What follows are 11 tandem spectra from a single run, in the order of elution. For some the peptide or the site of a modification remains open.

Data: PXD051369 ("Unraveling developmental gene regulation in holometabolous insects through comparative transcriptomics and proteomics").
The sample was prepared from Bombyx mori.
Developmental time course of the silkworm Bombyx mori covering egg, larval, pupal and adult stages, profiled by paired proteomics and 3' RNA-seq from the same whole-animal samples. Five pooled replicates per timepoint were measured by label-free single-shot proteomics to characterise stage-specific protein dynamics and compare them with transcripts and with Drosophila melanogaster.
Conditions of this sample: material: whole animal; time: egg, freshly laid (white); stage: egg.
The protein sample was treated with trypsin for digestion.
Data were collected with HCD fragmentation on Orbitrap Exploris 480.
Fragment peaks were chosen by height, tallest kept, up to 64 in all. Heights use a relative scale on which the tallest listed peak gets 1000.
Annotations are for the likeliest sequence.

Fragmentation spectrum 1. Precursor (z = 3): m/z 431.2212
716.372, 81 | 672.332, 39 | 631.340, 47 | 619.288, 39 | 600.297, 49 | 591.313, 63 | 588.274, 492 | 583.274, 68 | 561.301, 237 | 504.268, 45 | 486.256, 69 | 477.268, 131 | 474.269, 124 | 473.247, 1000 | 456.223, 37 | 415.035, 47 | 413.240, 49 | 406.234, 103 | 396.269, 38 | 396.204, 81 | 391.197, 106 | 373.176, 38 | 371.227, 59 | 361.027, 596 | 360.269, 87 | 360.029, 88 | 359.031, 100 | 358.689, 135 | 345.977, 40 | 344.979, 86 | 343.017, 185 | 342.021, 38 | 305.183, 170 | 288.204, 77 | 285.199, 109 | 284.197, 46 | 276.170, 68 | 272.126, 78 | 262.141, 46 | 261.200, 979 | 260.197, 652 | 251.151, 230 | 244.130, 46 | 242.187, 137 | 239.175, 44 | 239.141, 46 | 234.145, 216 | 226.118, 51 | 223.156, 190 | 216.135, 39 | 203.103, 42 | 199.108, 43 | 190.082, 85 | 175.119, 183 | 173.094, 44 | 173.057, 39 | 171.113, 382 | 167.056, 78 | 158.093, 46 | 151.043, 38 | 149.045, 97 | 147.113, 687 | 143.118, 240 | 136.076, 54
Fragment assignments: 147.113 (y1+), 216.135 (y2-H2O+), 234.145 (y2+), 239.141 (y5++), 242.187 (b2+), 305.183 (y3+), 371.227 (b3+), 406.234 (y4+), 477.268 (y5+), 486.256 (b4+), 583.274 (b5-NH3+), 591.313 (y6+), 600.297 (b5+)
Best hit: KLEN(+0.98)NTNATASK
How sure: high
Other candidates: KLENN(+0.98)TNATASK (very low)
Theoretical neutral mass: 1290.6416 Da
Cleavages seen: 10 of 11
From protein: FK506-binding protein (FKBP45, Q4JI71)
Taxon: Bombyx mori

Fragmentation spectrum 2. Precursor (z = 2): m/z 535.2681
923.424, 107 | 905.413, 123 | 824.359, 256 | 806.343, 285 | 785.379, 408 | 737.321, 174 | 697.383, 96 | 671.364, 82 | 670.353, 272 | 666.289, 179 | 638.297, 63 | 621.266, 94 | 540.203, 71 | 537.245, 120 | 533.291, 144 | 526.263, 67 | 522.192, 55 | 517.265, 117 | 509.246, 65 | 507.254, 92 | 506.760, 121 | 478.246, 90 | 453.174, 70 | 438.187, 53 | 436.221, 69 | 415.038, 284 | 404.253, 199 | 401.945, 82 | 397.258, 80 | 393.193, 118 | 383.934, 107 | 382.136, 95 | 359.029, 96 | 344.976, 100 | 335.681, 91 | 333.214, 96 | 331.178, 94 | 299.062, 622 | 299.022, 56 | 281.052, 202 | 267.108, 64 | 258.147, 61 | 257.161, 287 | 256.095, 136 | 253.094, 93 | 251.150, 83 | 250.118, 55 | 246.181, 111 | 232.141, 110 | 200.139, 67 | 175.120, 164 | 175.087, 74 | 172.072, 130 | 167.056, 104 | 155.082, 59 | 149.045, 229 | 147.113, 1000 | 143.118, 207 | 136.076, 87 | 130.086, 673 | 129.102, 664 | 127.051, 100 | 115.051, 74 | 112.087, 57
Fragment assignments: 115.051 (b2+), 129.102 (y1-H2O+), 130.086 (y1-NH3+), 147.113 (y1+), 172.072 (b3+), 246.181 (y2+), 253.094 (int. DH), 258.147 (y5-H2O++), 267.108 (int. HE), 333.214 (y3+), 335.681 (y6++), 382.136 (int. DHE), 393.193 (y7++), 404.253 (y4+), 453.174 (int. DHEA), 478.246 (y9++), 506.760 (y10++), 509.246 (a6+), 526.263 (parent-H2O++), 533.291 (y5+), 537.245 (b6+), 666.289 (b7+), 670.353 (y6+), 737.321 (b8+), 785.379 (y7+), 806.343 (b9-H2O+), 824.359 (b9+), 905.413 (b10-H2O+), 923.424 (b10+)
Best hit: GGGIDHEASVK
How sure: very high
Theoretical neutral mass: 1068.5200 Da
Cleavages seen: 10 of 10

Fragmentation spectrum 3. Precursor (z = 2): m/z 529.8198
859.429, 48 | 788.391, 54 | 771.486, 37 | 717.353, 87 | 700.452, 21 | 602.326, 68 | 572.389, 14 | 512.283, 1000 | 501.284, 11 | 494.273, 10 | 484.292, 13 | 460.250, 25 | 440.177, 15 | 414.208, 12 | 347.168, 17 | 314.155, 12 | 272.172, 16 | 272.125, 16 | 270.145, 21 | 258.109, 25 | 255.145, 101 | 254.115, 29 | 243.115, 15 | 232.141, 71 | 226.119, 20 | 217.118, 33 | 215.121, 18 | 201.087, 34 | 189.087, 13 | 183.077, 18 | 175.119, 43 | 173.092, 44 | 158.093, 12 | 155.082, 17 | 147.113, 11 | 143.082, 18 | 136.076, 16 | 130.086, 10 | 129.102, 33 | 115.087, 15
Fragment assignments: 158.093 (y1-NH3+), 175.119 (y1+), 189.087 (b2+), 270.145 (b3-H2O+), 572.389 (y4+), 700.452 (y5+), 771.486 (y6+)
Best hit: STVAQIVK(+57.02)R
How sure: low

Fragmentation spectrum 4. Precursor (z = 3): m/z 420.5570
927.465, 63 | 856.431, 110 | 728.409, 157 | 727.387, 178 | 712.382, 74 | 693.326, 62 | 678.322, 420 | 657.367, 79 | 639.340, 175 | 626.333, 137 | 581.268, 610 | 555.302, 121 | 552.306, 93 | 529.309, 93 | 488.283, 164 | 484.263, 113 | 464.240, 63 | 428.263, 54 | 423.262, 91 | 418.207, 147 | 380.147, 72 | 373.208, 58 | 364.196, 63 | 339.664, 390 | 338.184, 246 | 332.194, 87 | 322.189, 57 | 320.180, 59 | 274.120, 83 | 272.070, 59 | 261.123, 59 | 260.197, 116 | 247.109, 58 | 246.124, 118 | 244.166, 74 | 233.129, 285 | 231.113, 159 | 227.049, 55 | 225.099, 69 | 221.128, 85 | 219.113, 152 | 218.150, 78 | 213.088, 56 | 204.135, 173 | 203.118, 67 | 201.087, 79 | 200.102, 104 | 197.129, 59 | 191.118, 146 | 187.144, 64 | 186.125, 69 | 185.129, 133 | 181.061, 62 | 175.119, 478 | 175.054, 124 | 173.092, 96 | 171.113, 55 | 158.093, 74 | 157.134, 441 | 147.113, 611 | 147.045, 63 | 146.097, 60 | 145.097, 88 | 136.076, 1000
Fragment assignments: 157.134 (a2+), 158.093 (y1-NH3+), 175.119 (y1+), 185.129 (b2+), 332.194 (b3+), 364.196 (y7++), 464.240 (y9++), 484.263 (y4+), 555.302 (y5+), 626.333 (y6+), 727.387 (y7+), 856.431 (y8+), 927.465 (y9+)
Best hit: ALFAETAAHTAR isolated at M+1
How sure: very high
Theoretical neutral mass: 1257.6466 Da
Cleavages seen: 8 of 11
From protein: TOG domain-containing protein (A0A8R2LZP2)
Taxon: Bombyx mori

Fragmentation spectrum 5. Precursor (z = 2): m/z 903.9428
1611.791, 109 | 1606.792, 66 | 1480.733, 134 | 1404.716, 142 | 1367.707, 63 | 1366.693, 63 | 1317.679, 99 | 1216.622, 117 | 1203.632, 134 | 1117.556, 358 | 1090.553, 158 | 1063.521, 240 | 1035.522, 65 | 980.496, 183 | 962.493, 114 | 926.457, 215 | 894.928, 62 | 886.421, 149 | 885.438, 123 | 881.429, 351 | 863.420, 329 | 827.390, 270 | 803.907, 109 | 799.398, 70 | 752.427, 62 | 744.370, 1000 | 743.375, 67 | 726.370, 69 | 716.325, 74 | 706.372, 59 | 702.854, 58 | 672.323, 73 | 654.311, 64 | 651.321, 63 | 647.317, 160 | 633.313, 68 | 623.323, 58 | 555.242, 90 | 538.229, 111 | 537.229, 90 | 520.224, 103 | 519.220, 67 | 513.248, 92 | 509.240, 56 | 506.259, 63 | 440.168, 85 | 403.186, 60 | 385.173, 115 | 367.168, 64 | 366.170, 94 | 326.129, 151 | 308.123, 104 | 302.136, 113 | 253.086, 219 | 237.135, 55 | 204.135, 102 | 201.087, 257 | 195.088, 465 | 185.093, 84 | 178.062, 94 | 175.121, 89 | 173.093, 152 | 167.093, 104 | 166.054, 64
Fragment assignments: 167.093 (a2+), 175.121 (y1+), 195.088 (b2+), 308.123 (b3-H2O+), 326.129 (b3+), 440.168 (b4+), 506.259 (y4+), 706.372 (y6+), 716.325 (b6+), 894.928 (parent-NH3++), 962.493 (y8+), 1090.553 (y9+), 1203.632 (y10+), 1366.693 (y11+), 1367.707 (y11+ isotope), 1480.733 (y12+), 1611.791 (y13+)
Best hit: GHMNYLQQQTVTTER isolated at M+1
How sure: high
Theoretical neutral mass: 1804.8526 Da
Cleavages seen: 9 of 14

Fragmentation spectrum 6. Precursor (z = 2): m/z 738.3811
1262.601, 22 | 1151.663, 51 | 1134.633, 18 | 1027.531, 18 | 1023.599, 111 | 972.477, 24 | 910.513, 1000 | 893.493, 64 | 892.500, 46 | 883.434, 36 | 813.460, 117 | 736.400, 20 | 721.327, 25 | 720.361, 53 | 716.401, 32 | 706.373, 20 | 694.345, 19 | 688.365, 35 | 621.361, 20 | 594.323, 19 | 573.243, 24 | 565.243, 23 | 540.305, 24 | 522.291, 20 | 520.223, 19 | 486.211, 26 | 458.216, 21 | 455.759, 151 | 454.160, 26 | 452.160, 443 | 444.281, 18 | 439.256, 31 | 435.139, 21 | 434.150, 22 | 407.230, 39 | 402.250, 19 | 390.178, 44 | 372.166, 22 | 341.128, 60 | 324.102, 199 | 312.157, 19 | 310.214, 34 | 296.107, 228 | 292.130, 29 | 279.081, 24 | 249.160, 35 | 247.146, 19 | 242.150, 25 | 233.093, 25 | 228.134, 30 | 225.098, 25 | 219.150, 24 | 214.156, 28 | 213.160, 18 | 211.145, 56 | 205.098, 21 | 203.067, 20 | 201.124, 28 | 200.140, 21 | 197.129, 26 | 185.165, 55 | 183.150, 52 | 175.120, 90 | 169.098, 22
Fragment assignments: 175.120 (y1+), 183.150 (int. LP-CO), 211.145 (int. LP), 214.156 (int. QL-CO), 242.150 (int. QL), 292.130 (int. YQ), 296.107 (a2+), 324.102 (b2+), 407.230 (y9++), 434.150 (b3-H2O+), 435.139 (b3-NH3+), 452.160 (b3+), 455.759 (y10++), 565.243 (b4+), 716.401 (y8+), 813.460 (y9+), 892.500 (y10-H2O+), 893.493 (y10-NH3+), 910.513 (y10+), 1023.599 (y11+), 1134.633 (y12-NH3+), 1151.663 (y12+)
Best hit: C(+57.02)YQLPPGSAALAAR isolated at M+1
How sure: high
Theoretical neutral mass: 1473.7398 Da
Cleavages seen: 6 of 13

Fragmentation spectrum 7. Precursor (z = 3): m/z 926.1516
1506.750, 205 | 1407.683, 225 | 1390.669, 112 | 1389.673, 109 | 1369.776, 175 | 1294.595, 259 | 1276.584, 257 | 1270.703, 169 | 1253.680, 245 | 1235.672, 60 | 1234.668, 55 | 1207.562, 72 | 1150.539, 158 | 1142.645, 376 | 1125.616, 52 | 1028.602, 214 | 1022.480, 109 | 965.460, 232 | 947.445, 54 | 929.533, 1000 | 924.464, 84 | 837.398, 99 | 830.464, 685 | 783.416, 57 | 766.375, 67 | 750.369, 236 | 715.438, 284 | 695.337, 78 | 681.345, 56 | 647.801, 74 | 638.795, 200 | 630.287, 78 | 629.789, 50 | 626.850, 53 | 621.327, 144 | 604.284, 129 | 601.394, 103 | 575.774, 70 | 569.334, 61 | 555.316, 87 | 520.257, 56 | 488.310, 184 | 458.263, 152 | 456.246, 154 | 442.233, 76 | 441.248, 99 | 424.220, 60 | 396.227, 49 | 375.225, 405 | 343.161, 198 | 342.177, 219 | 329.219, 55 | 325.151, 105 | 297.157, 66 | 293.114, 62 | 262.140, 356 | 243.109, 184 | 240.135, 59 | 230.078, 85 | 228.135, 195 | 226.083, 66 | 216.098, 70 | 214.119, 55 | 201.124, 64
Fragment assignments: 201.124 (int. SL), 214.119 (int. NV), 216.098 (int. SQ), 228.135 (int. VQ), 230.078 (int. N(+0.98)N), 243.109 (int. QN), 262.140 (y2+), 293.114 (int. EY), 329.219 (b3+), 342.177 (int. VQN), 343.161 (int. N(+0.98)NL), 375.225 (y3+), 441.248 (int. VQNV), 442.233 (int. VN(+0.98)NL), 456.246 (int. N(+0.98)NLI), 458.263 (b4+), 488.310 (y4+), 575.774 (b10++), 601.394 (y5+), 604.284 (b11++), 621.327 (b5+), 626.850 (y11-H2O++), 638.795 (b12-H2O++), 647.801 (b12++), 695.337 (b13-H2O++), 715.438 (y6+), 750.369 (b6+), 830.464 (y7+), 837.398 (b7+), 924.464 (b17++), 929.533 (y8+), 947.445 (b8-H2O+), 965.460 (b8+), 1022.480 (b9+), 1028.602 (y9+), 1125.616 (y10-NH3+), 1142.645 (y10+), 1150.539 (b10+), 1207.562 (b11+), 1253.680 (y11-NH3+), 1270.703 (y11+), 1276.584 (b12-H2O+), 1294.595 (b12+), 1369.776 (y12+), 1389.673 (b13-H2O+), 1390.669 (b13-H2O+ isotope), 1407.683 (b13+), 1506.750 (b14+)
Best hit: KSLEYESQGQGSIVQNVVN(+0.98)NLIIDK
How sure: high
Theoretical neutral mass: 2775.4291 Da
Cleavages seen: 21 of 24

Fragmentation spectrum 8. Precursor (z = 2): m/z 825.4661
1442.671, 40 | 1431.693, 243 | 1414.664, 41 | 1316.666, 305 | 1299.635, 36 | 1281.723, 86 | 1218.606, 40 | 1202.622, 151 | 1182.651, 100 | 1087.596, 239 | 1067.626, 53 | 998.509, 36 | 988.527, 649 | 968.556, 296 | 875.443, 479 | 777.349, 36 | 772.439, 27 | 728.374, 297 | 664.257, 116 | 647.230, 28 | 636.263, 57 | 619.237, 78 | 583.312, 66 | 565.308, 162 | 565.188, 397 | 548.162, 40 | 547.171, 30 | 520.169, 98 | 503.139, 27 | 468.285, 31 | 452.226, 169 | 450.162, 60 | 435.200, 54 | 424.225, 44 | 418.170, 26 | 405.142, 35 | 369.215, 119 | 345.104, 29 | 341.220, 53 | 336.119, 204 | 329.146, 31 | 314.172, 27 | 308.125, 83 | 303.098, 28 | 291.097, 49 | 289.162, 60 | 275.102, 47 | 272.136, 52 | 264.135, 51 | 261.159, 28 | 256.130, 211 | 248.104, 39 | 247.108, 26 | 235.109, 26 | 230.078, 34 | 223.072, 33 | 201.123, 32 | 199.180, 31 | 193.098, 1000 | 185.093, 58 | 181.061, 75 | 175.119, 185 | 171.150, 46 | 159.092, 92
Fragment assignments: 175.119 (y1+), 185.093 (b2+), 256.130 (b3+), 341.220 (a4+), 369.215 (b4+), 468.285 (b5+), 583.312 (b6+), 772.439 (y7+), 968.556 (y9+), 1067.626 (y10+), 1182.651 (y11+), 1281.723 (y12+)
Best hit: (+26.02)-TGAIVDVPVGEQILGR
How sure: high
Theoretical neutral mass: 1648.9148 Da
Cleavages seen: 8 of 15
From protein: ATP synthase subunit alpha (692926, Q2F5T3)
Taxon: Bombyx mori

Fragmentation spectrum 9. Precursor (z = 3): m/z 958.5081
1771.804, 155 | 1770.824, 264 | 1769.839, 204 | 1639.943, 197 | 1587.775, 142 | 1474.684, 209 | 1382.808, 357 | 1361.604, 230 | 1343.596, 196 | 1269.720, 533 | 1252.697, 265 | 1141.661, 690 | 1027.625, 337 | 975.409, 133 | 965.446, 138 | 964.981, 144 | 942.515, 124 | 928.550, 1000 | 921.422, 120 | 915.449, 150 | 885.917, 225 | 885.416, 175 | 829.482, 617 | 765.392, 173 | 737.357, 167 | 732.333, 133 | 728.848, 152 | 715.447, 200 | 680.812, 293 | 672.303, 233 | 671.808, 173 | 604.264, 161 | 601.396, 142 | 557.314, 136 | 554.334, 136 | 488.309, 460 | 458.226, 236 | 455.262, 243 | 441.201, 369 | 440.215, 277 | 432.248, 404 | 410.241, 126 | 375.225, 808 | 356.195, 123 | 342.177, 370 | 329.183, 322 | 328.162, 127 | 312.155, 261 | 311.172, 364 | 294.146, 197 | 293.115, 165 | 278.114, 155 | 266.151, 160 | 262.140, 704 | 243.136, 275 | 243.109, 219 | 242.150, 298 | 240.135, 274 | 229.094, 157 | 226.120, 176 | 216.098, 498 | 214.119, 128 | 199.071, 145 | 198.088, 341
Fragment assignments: 198.088 (b2-H2O+), 199.071 (b2-NH3+), 214.119 (int. NV), 216.098 (b2+), 229.094 (int. NN), 242.150 (int. IQ), 243.109 (int. NQ), 243.136 (int. LE), 262.140 (y2+), 293.115 (int. EY), 311.172 (b3-H2O+), 312.155 (b3-NH3+), 328.162 (int. VNN), 329.183 (b3+), 342.177 (int. QNV), 356.195 (int. IQN), 375.225 (y3+), 440.215 (b4-H2O+), 441.201 (b4-NH3+), 455.262 (int. IQNV), 458.226 (b4+), 488.309 (y4+), 601.396 (y5+), 604.264 (b5-NH3+), 680.812 (b12-H2O++), 737.357 (b13-H2O++), 829.482 (y7+), 928.550 (y8+), 964.981 (b17-NH3++), 975.409 (b8-NH3+), 1027.625 (y9+), 1141.661 (y10+), 1252.697 (y11-NH3+), 1269.720 (y11+), 1361.604 (b12-NH3+), 1382.808 (y12+), 1474.684 (b13-NH3+), 1587.775 (b14-NH3+), 1639.943 (y15+)
Best hit: QSLEYENQGK(+57.02)GSIIQNVVNNLIIDK
How sure: moderate

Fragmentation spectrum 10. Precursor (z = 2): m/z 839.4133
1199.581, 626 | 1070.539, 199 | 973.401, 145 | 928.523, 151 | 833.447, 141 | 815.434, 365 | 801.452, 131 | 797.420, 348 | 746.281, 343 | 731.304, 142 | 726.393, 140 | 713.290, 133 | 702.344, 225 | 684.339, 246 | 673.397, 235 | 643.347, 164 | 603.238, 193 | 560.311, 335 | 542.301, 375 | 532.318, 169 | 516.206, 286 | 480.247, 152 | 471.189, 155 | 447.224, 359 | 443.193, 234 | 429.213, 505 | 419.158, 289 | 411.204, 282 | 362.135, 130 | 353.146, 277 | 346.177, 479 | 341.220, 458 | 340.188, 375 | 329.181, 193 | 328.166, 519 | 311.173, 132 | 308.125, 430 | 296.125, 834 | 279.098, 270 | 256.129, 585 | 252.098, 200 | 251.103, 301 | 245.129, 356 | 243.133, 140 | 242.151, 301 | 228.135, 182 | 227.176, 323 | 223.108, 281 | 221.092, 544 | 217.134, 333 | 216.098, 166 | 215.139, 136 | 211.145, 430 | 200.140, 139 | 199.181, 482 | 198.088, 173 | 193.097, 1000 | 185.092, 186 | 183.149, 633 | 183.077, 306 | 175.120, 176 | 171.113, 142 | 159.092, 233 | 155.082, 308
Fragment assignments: 155.082 (b2-H2O+), 256.129 (b3-H2O+), 279.098 (y2-NH3+), 296.125 (y2+), 308.125 (int. SYG), 311.173 (int. IQS-H2O), 328.166 (int. TPF-H2O), 329.181 (int. IQS), 346.177 (int. TPF), 353.146 (y3+), 447.224 (int. TTPF), 471.189 (int. SYGY), 516.206 (y4+), 560.311 (int. PFTTI), 603.238 (y5+), 673.397 (int. PFTTII), 702.344 (b7-H2O+), 713.290 (y6-H2O+), 731.304 (y6+), 815.434 (b8-H2O+), 833.447 (b8+), 928.523 (b9-H2O+)
Best hit: ATTPFTTIIQSYGYN isolated at M+1
How sure: high
Theoretical neutral mass: 1675.8094 Da
Cleavages seen: 6 of 14
From protein: Large ribosomal subunit protein uL13 (RpL13A, Q5UAS5)
Taxon: Bombyx mori

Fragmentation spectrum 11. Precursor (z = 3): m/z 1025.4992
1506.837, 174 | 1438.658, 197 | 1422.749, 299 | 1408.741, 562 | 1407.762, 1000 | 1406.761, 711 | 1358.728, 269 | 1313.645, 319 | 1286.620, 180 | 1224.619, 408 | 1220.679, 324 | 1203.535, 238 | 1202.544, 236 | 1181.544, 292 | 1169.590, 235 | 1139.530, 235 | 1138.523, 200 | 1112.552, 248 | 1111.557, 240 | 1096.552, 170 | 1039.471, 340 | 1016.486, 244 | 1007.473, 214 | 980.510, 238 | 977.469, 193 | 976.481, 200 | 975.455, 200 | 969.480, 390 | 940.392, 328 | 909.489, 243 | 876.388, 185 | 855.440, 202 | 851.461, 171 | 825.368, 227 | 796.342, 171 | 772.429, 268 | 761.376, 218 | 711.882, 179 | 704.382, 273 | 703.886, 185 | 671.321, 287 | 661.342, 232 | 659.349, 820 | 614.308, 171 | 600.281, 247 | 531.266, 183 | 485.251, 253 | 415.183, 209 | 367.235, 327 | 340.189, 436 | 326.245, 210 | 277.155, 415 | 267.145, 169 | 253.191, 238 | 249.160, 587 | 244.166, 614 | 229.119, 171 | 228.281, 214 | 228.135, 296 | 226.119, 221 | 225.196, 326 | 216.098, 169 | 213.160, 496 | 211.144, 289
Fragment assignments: 213.160 (b2+), 326.245 (b3+), 485.251 (y3+), 600.281 (y4+), 671.321 (y5+), 851.461 (b7+), 855.440 (y7+), 969.480 (y8+), 1169.590 (y10+), 1313.645 (y12+)
Best hit: VIIFSQYPQYSC(+57.02)ATTGSSLNAIADFYR isolated at M+2
How sure: high
Theoretical neutral mass: 3071.4699 Da
Cleavages seen: 10 of 26
From protein: Ferrochelatase (A0A8R2LY39)
Taxon: Bombyx mori